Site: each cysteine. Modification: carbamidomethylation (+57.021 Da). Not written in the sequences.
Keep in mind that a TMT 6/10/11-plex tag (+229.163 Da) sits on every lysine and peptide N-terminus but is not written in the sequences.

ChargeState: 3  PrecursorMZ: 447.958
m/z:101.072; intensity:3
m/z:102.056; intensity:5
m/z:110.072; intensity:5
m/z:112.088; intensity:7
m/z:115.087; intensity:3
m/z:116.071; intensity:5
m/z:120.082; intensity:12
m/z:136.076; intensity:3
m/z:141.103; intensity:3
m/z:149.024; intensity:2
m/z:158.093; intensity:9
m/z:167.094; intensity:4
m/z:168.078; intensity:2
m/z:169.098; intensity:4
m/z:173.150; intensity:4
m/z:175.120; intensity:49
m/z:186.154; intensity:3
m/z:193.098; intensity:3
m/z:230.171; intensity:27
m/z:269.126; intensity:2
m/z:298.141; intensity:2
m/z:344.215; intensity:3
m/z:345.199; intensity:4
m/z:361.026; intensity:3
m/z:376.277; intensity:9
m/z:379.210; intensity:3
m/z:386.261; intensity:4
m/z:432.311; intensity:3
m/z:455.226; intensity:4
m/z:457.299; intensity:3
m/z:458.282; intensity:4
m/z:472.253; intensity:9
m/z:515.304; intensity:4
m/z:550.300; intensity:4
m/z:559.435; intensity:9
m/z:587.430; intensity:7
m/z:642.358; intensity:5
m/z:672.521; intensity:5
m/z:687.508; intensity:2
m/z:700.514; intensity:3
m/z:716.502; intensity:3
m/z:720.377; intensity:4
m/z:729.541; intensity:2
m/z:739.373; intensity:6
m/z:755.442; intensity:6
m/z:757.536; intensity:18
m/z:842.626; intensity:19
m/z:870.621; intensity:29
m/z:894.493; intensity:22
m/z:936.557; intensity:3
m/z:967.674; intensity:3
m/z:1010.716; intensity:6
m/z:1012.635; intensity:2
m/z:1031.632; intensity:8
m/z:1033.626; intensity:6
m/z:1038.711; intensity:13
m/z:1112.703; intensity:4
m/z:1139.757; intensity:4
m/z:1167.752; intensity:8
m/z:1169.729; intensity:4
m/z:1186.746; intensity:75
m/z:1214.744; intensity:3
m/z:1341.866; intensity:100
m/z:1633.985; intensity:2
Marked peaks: 175.12 y1+ +R; 472.25 y4+ +PAE; 642.36 y6+ +GL; 755.44 y7+ +L; 587.43 b1+ +K; 700.51 b2+ +L; 757.54 b3+ +G; 870.62 b4+ +L; 967.67 b5+ +P; 1038.71 b6+ +A; 1167.75 b7+ +E; 158.09 y1-NH3+; 455.23 y4-NH3+; 559.44 a1+; 672.52 a2+; 729.54 a3+; 842.63 a4+; 1010.72 a6+; 1139.76 a7+; 1341.87 precursor+; 298.14 PAE internal; 102.06 E immonium; 112.09 R-NH3 immonium; 230.17 cleaved tag
Proposed sequence: KLGLPAER - almost certain
Chemical formula: C55[13C]8H110N14[15N]2O15; Calculated monoisotopic mass: 1340.8546 Da; Explained intensity: 59%; Bond coverage: 7 of 7; Order not shown by the fragments: none

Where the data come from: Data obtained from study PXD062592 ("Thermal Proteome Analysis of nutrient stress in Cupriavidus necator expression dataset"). organism=Cupriavidus necator H16. Cells lysed in urea or heated over a 30–100 °C gradient then lysed; tryptic digestion, TMT-10plex labelling for thermal profiling; nano-LC C18, 300 min gradient; Q Exactive positive mode, top-12 DDA HCD; MaxQuant search. Recorded for this sample: strain: H16; material: cells. Enzyme: trypsin. Which instrument? Q Exactive. The software merged each recognised isotope cluster into one peak at charge 1.